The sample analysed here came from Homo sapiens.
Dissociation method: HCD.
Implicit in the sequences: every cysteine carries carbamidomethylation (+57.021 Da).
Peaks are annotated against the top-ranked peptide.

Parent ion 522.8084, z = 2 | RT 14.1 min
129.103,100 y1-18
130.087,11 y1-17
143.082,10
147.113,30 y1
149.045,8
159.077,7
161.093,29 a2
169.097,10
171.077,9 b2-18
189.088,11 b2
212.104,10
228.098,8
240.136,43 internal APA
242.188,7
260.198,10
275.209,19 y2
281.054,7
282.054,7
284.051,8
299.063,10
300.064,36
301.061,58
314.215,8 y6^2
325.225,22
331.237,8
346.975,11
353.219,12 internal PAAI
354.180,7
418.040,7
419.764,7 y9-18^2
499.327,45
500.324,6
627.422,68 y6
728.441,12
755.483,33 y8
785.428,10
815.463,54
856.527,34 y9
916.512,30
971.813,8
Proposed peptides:
* TSTGAPAAIKK | moderate
* KTSTGAPAAIK | very low
Another sequence also explains some of the peaks.